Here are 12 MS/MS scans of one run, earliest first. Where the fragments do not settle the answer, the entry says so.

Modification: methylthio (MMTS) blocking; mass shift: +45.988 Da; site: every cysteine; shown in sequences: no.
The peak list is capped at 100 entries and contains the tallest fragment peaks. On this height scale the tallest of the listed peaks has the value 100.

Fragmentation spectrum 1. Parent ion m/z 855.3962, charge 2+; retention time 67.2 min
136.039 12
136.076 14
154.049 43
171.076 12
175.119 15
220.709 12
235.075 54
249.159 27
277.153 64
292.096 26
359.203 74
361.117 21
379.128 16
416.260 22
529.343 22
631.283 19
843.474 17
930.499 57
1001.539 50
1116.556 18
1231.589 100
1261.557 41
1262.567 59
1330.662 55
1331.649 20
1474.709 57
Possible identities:
#1 SM[+15.9949]GSVDDASNAEILQR isolated at M+1 (99%)
Explained peaks:
y1 175.119
y3 416.260
y4 529.343
y7 843.474
y8 930.499
y9 1001.539
y10 1116.556
y11 1231.589
y12 1330.662
y14 1474.709
b2 235.075
b3 292.096
b4 379.128
b2-CH4SO 171.076
b4-H2O 361.117

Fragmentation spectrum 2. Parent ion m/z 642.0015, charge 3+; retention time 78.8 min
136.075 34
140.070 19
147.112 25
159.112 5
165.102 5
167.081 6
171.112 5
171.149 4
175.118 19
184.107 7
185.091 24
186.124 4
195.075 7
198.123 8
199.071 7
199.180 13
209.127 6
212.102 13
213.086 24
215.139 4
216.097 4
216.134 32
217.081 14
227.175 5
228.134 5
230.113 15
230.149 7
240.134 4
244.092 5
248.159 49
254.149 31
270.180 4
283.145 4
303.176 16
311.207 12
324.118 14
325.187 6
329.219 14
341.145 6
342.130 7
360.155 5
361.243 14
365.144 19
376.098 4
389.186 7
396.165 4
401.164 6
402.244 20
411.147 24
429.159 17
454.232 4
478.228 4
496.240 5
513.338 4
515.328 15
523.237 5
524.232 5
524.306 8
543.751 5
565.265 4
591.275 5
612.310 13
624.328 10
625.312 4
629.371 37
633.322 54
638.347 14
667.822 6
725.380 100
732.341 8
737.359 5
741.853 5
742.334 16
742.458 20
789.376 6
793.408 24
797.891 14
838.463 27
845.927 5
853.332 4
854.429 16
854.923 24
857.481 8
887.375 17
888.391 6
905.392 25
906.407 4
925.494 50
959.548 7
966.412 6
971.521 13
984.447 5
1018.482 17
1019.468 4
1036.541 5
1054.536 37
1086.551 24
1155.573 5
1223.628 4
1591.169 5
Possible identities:
#1 SKLLEEHDNDLNLVQR isolated at M+1 (99%)
Explained peaks:
y1 175.118
y2 303.176
y3 402.244
y4 515.328
y5 629.371
y6 742.458
y7 857.481
y8 971.521
y9 1086.551
y10++ 612.310
y13++ 797.891
y14++ 854.429
b2 216.134
b3 329.219
b10++ 591.275
y11-H2O++ 667.822
y12-H2O++ 732.341
y13-NH3++ 789.376
y14-NH3++ 845.927
b2-H2O 198.123
b3-H2O 311.207

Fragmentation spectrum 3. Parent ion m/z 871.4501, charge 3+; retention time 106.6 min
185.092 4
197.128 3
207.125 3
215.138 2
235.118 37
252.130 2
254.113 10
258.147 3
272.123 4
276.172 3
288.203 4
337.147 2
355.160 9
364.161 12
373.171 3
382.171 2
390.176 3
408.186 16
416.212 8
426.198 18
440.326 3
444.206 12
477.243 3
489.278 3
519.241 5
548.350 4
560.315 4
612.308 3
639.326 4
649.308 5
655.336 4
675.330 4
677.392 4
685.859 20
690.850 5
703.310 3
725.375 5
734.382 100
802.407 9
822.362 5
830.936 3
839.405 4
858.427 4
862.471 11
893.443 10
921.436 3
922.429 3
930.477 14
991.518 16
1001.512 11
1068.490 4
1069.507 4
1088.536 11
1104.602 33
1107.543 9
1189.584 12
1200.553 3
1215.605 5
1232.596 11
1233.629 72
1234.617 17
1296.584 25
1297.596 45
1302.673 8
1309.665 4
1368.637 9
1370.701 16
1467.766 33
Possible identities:
#1 LPSGPKDDVDTLALTSAQNQANSLR isolated at M+1 (90%)
Explained peaks:
y2 288.203
y4 489.278
y5 560.315
y7 802.407
y8 930.477
y9 1001.512
y10 1088.536
y11 1189.584
y12 1302.673
b13 1309.665
b13++ 655.336
b11-H2O 1107.543

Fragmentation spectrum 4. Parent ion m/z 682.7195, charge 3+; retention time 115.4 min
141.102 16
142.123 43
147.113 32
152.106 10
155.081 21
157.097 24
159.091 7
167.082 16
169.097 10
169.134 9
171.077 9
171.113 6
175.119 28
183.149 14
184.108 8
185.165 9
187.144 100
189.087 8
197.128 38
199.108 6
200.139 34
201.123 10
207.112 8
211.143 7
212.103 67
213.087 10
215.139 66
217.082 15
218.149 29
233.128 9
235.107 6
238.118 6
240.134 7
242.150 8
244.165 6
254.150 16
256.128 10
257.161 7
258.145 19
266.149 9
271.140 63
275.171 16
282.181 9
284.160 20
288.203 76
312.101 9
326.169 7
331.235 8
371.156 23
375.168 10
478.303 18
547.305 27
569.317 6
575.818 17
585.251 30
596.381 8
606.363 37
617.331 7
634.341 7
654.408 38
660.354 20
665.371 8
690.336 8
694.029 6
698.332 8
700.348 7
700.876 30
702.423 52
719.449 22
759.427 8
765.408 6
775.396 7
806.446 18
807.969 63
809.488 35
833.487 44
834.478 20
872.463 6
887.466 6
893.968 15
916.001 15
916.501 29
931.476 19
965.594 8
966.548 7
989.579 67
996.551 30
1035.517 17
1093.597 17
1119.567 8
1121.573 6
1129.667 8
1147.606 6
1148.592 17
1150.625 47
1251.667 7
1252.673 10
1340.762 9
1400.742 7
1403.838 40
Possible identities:
#1 LTSEPNPDLIRPPNILQK isolated at M+1 (99%)
Explained peaks:
y1 147.113
y2 275.171
y7 809.488
y8 965.594
y10++ 596.381
y12 1403.838
y12++ 702.423
y14++ 807.969
y16++ 916.001
b2 215.139
y2-H2O 257.161
y2-NH3 258.145
b2-H2O 197.128
b3-H2O 284.160
a2 187.144
internal PDL 326.169
y16++ isotope 916.501

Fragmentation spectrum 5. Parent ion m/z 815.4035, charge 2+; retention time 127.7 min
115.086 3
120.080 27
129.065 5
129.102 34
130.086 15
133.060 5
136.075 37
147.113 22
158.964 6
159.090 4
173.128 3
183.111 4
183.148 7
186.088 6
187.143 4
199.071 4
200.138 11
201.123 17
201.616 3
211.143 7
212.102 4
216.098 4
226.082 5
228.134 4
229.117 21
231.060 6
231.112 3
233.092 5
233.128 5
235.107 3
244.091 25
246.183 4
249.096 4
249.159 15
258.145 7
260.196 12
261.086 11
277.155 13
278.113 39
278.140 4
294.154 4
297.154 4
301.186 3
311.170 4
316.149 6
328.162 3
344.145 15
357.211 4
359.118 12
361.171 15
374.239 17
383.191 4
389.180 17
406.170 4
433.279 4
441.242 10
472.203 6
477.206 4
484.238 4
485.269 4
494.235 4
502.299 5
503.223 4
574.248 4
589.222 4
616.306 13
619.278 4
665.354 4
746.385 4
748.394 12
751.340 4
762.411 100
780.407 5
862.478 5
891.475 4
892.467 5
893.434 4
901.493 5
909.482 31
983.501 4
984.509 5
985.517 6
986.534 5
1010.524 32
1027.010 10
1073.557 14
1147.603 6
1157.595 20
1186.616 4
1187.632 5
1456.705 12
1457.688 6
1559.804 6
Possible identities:
#1 LDDQFTFPYQNLK isolated at M+1 (99%)
Explained peaks:
y1 147.113
y2 260.196
y3 374.239
y4 502.299
y5 665.354
y6 762.411
y7 909.482
y8 1010.524
y9 1157.595
b2 229.117
b3 344.145
b4 472.203
b5 619.278
y1-H2O 129.102
y1-NH3 130.086
y3-NH3 357.211
y4-NH3 485.269
a2 201.123
a3 316.149
internal NL-CO 200.138
internal DQ-CO 216.098
internal NL 228.134
internal DD 231.060
internal DQ 244.091
internal DDQ 359.118
internal PYQ 389.180
internal YQN 406.170
internal PYQN 503.223
internal PYQNL 616.306
Imm-F 120.080
Imm-Y 136.075

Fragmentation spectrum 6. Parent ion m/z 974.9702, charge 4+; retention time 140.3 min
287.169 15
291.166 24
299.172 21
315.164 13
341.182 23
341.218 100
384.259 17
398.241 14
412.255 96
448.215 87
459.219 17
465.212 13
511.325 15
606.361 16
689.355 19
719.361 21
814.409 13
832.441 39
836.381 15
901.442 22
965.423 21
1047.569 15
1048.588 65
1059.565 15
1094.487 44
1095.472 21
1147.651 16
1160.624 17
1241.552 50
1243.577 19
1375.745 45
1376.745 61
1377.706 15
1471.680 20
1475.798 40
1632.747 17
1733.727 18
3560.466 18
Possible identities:
#1 VIQAVGGSIQSTTSDIKPEHLGTCALFEEM[+15.9949]QIGSER isolated at M+3 (45%)
#2 VIQAVGGSIQ[+0.9840]STTSDIKPEHLGTCALFEEM[+15.9949]QIGSER isolated at M+2 (45%)
The extra dalton could be deamidation or an isotope peak.
Explained peaks, assuming the first:
y4 448.215
y6 689.355
y7 836.381
y8 965.423
y9 1094.487
y10 1241.552
b3 341.218
b4 412.255
b5 511.325
b23++ 1160.624
y8-CH4SO 901.442
a4 384.259
internal QAV 299.172
internal GGSI 315.164

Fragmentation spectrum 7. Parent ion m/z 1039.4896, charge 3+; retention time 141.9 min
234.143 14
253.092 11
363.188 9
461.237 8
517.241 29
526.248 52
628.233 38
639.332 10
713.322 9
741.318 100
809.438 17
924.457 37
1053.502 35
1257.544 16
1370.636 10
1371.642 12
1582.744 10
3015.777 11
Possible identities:
#1 DHPDYIPGTFNIYSSQNLEN[+0.9840]GIIYESK isolated at M+1 (90%)
Explained peaks:
y2 234.143
y3 363.188
y4 526.248
y5 639.332
y7 809.438
y8 924.457
y9 1053.502
y14 1582.744
b2 253.092
b5 628.233
b6 741.318
b11 1257.544
b12 1370.636
a6 713.322
internal PGTFN 517.241
b12 isotope 1371.642

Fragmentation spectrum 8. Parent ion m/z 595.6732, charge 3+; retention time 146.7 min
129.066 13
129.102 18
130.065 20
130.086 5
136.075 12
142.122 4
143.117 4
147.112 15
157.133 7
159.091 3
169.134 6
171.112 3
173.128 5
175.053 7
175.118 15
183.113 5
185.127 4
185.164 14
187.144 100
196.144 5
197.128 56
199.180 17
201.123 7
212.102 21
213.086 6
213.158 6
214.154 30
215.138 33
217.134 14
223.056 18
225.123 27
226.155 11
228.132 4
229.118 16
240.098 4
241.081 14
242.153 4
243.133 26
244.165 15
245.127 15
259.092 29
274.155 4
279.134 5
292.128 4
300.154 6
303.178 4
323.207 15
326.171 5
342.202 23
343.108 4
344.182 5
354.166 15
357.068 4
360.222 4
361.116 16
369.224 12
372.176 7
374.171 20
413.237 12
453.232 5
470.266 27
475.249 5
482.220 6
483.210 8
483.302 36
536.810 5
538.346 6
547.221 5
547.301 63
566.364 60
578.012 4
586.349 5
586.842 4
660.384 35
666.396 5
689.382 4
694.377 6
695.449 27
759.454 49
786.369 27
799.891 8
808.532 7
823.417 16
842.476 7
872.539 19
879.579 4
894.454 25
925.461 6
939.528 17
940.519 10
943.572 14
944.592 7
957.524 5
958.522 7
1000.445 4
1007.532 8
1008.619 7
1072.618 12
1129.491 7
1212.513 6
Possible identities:
#1 QIEELVEAIVLPM[+15.9949]KR isolated at M+1 (99%)
Explained peaks:
y1 175.118
y4 547.301
y4++ 274.155
y5 660.384
y6 759.454
y7 872.539
y8 943.572
y9 1072.618
y9++ 536.810
y10++ 586.349
b2 242.153
y4-CH4SO 483.302
y8-CH4SO 879.579
y9-CH4SO 1008.619
b2-NH3 225.123
b3-NH3 354.166
b4-H2O 482.220
b4-NH3 483.210
b6-H2O 694.377
b7-H2O 823.417
b8-H2O 894.454
b9-H2O 1007.532
a2 214.154
internal VEA 300.154
internal ELV 342.202
internal IEE 372.176
internal LVEA 413.237

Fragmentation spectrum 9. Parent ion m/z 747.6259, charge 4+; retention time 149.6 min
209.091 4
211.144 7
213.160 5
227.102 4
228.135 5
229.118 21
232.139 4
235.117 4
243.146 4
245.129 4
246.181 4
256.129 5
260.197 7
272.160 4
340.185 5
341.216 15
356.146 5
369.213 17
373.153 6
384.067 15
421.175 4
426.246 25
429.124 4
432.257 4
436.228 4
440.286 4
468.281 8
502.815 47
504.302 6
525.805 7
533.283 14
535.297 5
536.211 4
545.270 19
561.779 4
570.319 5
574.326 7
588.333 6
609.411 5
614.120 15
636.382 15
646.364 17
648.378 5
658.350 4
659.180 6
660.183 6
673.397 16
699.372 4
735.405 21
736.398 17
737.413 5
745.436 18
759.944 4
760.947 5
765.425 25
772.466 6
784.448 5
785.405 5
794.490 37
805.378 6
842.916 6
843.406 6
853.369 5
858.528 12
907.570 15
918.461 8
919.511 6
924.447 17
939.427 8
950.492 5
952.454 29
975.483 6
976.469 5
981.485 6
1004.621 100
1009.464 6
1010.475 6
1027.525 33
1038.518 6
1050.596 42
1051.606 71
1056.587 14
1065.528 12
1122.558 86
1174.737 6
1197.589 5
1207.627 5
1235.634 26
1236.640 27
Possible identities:
#1 RAPTPLEFDIYN[+0.9840]NDHFHFVVAGASLR (75%)
#2 RAPTPLEFDIYNN[+0.9840]DHFHFVVAGASLR (15%)
The peaks do not settle the modification site.
Explained peaks, assuming the first:
y6 574.326
y7 673.397
y8 772.466
y10 1056.587
y14++ 785.405
y15++ 842.916
y16++ 924.447
y18++ 1038.518
b4 426.246
b6 636.382
b7 765.425
b9 1027.525
b20+++ 805.378
y5-H2O++ 243.146
b9-NH3 1010.475

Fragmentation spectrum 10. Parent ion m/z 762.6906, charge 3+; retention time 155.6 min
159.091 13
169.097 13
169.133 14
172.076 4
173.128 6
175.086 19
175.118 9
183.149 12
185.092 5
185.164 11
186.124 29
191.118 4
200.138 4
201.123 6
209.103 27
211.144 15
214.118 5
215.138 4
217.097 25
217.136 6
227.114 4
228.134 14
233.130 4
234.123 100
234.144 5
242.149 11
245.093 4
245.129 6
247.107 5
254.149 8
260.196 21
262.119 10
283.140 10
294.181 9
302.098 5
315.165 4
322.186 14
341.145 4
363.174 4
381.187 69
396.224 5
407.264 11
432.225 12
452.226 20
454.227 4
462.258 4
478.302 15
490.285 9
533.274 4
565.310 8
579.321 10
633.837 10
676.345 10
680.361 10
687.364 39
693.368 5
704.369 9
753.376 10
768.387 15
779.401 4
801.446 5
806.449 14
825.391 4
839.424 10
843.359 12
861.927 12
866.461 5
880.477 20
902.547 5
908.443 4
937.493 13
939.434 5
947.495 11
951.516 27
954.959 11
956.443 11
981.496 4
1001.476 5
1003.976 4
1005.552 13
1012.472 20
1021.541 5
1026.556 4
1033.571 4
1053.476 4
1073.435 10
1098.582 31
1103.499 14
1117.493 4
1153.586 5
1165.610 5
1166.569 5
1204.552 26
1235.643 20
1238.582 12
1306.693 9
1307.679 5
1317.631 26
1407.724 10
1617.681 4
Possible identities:
#1 NFN[+0.9840]GEWETAHFASLSDAFLK isolated at M+1 (90%)
Explained peaks:
y2 260.196
y3 407.264
y4 478.302
y6 680.361
y8 880.477
y9 951.516
y10 1098.582
y11 1235.643
y13 1407.724
y13++ 704.369
y15++ 861.927
y17++ 954.959
y18++ 1012.472
b2 262.119
y8-NH3++ 432.225
b2-NH3 245.093
a2 234.123
internal N[+0.9840]GE 302.098
Imm-W 159.091

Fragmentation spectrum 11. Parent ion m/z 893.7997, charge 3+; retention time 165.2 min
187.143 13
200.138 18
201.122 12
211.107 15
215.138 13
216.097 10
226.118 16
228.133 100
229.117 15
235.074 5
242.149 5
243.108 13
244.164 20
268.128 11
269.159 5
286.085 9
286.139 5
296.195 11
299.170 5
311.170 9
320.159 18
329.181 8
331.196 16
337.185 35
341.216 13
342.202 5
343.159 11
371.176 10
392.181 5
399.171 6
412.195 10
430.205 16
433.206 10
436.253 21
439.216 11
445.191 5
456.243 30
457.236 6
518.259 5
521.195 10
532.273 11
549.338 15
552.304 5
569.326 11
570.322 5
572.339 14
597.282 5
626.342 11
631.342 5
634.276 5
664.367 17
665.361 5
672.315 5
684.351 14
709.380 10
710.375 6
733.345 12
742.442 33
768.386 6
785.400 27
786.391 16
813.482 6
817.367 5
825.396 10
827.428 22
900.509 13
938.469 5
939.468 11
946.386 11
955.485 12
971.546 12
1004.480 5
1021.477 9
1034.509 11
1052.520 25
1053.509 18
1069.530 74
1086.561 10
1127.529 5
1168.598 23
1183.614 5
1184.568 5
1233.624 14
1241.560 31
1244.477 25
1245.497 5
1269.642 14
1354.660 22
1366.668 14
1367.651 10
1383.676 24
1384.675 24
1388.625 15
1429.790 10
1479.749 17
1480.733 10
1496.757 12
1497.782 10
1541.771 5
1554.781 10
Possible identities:
#1 LNIDLDTPTSILNTVNQYDLVW[+3.9949]K (90%)
Explained peaks:
y2 337.185
y3 436.253
y4 549.338
y5 664.367
y6 827.428
y7 955.485
y8 1069.530
y9 1168.598
y10 1269.642
y11 1383.676
y12 1496.757
b2 228.133
b3 341.216
b4 456.243
b5 569.326
b6 684.351
b7 785.400
b11 1183.614
y2-NH3 320.159
y11-NH3 1366.668
y12-NH3 1479.749
b2-NH3 211.107
b4-NH3 439.216
b5-NH3 552.304
b10-H2O 1052.520
b10-NH3 1053.509
a2 200.138
internal SI 201.122
internal NT 216.097
internal ID 229.117
internal NQ 243.108
internal PTS-H2O 268.128
internal PTS 286.139
internal LNT-H2O 311.170
internal LNT 329.181
internal IDL 342.202
internal NID 343.159
internal YDL 392.181
internal DLDT 445.191
internal DLVW[+3.9949] 518.259
internal NQYD 521.195
y11 isotope 1384.675

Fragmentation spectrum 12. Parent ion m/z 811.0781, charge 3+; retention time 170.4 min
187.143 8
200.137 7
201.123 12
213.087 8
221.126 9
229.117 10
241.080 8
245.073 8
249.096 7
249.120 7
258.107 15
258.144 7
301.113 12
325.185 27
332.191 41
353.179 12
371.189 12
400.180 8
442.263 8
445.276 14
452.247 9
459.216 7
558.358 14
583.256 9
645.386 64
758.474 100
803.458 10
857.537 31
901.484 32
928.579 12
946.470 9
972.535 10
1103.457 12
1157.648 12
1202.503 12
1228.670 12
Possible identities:
#1 EGALVFSSCYVANDAVLSLLGQK isolated at M+1 (99%)
Explained peaks:
y3 332.191
y4 445.276
y5 558.358
y6 645.386
y7 758.474
y8 857.537
y9 928.579
y11 1157.648
y12 1228.670
b3 258.107
b4 371.189
b10 1103.457
b11 1202.503
y2-NH3 258.144
b4-H2O 353.179
b5-H2O 452.247
internal LS 201.123
internal AND 301.113
internal VAND 400.180

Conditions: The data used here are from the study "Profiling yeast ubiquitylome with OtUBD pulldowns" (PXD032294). In terms of species, the sample is from Saccharomyces cerevisiae. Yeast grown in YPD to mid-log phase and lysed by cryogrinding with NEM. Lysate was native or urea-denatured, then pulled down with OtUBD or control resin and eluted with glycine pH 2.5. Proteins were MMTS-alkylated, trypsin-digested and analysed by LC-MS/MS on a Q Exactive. Enzyme used for proteolysis: trypsin. The instrument in this experiment was Q Exactive.